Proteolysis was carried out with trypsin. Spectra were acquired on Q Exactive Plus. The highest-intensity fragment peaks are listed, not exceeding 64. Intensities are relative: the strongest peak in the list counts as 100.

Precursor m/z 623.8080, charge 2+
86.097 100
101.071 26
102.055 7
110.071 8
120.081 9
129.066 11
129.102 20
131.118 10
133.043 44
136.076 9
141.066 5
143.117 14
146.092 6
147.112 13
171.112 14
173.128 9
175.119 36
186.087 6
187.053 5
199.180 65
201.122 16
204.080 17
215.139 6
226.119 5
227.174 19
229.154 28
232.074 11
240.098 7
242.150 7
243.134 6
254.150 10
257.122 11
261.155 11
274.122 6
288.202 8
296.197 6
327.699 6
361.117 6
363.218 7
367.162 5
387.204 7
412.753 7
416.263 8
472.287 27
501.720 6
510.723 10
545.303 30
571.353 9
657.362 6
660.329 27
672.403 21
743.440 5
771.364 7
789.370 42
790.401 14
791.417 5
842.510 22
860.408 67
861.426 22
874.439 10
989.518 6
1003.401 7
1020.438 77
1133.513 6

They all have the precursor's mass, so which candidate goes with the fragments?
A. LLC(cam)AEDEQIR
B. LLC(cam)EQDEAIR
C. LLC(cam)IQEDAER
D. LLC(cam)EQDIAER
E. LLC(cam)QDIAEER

Chosen: A (LLC(cam)AEDEQIR).

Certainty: 99%
Peak assignments: 175.119: y1 | 288.202: y2 | 416.263: y3 | 545.303: y4 | 660.329: y5 | 789.370: y6 | 860.408: y7 | 1020.438: y8 | 510.723: y8(2+) | 1133.513: y9 | 227.174: b2 | 387.204: b3 | 771.364: y6-18 | 501.720: y8-18(2+) | 199.180: a2 | 204.080: int. C(cam)A-28 | 232.074: int. C(cam)A | 242.150: int. QI | 274.122: int. LC(cam) | 361.117: int. C(cam)AE | 86.097: immonium L/I | 101.071: immonium Q | 102.055: immonium E | 133.043: immonium C(cam)